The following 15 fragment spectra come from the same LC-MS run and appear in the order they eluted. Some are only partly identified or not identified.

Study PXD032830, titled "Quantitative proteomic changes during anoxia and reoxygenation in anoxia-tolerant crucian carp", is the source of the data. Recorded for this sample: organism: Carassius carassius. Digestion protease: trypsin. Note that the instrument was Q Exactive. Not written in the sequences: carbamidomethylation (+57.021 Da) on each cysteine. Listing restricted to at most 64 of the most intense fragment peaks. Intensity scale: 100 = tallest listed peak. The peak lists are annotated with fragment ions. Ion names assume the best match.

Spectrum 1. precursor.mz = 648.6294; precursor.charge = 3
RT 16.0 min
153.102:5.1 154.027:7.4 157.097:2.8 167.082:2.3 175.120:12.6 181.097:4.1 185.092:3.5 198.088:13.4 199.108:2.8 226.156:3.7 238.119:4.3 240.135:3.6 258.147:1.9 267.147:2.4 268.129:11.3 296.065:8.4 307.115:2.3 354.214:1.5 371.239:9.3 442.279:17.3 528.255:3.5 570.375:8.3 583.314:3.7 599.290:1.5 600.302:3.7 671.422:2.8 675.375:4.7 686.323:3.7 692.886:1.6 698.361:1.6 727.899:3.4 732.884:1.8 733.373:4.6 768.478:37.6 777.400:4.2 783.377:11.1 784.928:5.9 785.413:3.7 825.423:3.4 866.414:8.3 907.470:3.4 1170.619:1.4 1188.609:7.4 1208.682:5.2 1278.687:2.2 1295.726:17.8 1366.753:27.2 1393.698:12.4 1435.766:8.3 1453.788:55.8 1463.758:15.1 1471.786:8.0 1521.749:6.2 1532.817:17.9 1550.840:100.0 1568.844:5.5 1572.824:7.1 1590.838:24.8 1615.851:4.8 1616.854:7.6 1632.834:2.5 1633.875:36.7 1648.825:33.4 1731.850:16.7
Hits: not identified

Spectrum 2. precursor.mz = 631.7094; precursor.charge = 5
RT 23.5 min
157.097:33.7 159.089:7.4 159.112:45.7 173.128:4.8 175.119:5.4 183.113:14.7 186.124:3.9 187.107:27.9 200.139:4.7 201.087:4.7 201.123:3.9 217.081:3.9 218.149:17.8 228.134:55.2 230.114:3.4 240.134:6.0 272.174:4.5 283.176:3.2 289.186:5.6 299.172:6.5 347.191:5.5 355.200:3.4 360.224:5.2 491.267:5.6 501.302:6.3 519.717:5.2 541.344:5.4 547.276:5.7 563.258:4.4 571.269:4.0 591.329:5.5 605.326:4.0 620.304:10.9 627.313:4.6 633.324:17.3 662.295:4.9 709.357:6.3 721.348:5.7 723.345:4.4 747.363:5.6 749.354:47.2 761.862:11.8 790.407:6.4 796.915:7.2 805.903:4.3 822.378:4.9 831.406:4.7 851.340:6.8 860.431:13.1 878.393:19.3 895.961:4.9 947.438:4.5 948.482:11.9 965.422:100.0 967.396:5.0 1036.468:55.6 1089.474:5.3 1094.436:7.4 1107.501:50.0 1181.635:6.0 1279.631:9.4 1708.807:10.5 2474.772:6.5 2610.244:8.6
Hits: no reliable match

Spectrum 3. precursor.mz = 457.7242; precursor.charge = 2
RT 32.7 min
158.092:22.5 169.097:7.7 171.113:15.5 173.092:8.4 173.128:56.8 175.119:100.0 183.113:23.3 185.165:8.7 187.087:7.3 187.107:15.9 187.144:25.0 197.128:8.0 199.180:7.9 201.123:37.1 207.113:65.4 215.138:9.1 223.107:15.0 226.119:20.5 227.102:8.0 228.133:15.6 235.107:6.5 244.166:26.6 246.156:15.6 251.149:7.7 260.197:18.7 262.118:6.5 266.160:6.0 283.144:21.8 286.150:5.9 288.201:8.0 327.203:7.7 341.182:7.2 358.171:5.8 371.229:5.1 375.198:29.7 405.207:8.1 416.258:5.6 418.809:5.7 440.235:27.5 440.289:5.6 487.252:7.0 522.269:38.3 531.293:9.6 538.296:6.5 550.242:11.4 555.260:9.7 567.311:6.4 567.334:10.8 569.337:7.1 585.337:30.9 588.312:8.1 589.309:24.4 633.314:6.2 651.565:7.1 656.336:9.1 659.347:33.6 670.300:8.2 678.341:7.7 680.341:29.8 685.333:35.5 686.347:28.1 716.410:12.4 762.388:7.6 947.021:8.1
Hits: no reliable match

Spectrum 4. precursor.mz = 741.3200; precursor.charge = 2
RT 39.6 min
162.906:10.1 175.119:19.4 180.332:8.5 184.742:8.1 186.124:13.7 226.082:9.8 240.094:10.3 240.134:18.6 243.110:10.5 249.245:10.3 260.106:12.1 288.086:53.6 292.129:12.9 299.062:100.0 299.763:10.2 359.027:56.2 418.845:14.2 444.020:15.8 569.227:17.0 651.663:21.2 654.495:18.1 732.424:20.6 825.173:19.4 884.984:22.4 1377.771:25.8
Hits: no confident match

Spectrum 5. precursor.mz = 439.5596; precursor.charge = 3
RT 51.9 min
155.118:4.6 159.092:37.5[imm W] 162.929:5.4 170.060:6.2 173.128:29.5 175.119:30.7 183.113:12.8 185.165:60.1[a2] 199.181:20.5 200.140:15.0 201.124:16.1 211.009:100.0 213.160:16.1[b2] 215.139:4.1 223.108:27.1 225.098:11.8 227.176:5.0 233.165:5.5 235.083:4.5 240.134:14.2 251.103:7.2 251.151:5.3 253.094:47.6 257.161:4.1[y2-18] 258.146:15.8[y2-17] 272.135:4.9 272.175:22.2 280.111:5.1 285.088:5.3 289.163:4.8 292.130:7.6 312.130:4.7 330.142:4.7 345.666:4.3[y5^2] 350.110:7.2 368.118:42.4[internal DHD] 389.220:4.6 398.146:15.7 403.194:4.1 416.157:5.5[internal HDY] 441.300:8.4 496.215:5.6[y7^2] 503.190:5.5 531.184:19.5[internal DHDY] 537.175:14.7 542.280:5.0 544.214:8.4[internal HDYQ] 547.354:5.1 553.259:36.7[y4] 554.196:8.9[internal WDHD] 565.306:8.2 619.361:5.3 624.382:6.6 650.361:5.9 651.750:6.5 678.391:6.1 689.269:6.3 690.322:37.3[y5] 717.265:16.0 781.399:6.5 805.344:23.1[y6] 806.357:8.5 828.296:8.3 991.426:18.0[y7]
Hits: {"VLLWDHDYQK": "90%"}
Bonds covered: 5 of 9
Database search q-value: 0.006

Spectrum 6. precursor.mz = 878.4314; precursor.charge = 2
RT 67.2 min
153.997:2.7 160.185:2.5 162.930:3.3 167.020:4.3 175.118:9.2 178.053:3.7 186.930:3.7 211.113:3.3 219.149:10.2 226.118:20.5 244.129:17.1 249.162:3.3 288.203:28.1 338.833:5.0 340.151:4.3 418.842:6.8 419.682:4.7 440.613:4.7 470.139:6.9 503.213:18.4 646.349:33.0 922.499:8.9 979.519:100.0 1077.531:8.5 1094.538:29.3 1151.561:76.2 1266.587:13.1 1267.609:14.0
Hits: unidentified

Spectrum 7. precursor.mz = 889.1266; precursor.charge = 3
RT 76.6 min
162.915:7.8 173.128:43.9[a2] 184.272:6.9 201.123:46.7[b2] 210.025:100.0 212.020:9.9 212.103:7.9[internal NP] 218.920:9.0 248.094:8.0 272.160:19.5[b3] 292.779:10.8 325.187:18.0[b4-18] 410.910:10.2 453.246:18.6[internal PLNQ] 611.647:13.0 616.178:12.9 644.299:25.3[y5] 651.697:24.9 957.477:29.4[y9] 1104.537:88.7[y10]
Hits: {"TVAAPLNQVANPNSAIFGGAKPREEN": "60%"}

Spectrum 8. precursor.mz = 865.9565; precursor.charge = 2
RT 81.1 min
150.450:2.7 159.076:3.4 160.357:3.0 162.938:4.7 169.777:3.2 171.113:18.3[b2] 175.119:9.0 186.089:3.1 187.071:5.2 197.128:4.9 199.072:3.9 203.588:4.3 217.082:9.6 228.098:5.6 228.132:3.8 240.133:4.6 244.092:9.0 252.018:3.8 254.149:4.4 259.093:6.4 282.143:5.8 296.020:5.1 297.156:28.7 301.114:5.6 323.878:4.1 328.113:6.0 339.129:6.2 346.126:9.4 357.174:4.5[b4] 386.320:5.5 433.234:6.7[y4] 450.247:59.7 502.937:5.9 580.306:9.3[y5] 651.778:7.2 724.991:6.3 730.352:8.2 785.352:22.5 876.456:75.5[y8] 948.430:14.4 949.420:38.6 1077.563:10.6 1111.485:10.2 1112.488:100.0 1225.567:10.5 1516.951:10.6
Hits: {"VAADQGLSLPAQFSAQK": "70%"}

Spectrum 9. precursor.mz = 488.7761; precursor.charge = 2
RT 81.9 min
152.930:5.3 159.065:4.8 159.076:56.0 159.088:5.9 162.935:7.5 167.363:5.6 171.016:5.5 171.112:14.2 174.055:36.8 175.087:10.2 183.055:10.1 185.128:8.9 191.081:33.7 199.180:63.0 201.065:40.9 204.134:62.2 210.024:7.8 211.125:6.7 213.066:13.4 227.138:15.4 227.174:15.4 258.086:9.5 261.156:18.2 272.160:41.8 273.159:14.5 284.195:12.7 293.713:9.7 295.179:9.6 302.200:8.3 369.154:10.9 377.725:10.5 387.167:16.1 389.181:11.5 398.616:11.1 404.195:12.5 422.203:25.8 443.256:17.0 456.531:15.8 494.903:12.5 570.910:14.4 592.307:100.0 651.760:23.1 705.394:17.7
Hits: no confident match

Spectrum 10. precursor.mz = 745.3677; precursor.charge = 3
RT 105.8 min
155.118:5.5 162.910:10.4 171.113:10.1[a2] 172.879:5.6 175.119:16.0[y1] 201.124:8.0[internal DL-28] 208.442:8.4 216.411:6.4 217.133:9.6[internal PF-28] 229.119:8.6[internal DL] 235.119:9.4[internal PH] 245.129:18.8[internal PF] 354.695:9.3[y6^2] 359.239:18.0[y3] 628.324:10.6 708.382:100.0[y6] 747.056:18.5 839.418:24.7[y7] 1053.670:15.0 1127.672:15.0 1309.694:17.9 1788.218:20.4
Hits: {"TPFLQSGTTYADLMPHDLAR": "60%"}

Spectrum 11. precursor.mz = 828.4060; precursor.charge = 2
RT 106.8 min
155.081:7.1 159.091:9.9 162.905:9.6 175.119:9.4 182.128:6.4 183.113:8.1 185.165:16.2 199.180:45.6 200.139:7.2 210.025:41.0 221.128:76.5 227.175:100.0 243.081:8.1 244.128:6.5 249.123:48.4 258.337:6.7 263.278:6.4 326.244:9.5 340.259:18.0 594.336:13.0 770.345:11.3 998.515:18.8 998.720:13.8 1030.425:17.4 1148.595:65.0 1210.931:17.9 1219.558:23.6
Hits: unknown

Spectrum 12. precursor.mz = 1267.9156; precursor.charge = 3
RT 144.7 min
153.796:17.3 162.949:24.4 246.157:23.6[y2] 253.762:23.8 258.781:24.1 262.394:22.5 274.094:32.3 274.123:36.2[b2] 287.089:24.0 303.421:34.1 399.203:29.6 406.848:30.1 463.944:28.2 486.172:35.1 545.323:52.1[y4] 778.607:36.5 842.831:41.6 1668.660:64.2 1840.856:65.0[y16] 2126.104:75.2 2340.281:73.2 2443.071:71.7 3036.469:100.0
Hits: {"ICGTNAEVMPAQWEFQVGPCEGIEMGDHLWIAR": "60%"}

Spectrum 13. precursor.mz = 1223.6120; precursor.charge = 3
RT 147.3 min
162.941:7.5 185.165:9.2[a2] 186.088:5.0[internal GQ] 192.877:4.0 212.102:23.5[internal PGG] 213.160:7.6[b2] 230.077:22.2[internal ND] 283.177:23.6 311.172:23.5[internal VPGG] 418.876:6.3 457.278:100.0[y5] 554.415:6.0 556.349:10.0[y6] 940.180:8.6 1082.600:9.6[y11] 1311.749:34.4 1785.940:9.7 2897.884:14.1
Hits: {"IVNDDQSFYADIYMEDGQIKQIGENLIVPGGVK": "60%"}

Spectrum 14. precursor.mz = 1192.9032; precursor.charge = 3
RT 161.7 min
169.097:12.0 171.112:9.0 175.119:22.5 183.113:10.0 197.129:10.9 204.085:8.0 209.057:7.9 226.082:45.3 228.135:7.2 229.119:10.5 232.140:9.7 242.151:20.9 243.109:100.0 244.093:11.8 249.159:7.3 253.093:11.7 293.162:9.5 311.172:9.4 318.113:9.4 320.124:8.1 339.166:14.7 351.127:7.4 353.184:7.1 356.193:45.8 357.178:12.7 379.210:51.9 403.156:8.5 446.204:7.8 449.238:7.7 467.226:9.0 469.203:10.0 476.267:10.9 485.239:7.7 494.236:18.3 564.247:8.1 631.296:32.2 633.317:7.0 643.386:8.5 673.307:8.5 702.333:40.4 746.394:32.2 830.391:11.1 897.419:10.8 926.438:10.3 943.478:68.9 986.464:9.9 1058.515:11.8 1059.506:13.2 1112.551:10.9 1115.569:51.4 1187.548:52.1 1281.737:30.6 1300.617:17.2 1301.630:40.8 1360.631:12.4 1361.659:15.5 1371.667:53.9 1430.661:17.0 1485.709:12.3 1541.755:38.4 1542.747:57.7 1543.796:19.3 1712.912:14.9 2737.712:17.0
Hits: unidentified

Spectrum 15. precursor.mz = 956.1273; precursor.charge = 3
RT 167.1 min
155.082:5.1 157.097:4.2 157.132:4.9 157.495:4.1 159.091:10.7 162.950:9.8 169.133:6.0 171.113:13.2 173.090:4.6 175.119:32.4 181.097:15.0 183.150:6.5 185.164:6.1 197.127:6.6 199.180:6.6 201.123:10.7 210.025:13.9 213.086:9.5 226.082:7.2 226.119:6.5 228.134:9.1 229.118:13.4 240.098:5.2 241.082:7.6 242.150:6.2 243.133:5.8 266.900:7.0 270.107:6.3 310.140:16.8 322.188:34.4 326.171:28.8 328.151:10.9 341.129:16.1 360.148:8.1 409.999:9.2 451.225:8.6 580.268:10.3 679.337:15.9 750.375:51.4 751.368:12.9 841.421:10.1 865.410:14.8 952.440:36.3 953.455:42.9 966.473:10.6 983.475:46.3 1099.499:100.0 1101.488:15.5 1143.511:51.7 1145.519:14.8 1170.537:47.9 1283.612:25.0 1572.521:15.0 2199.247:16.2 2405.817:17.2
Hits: none found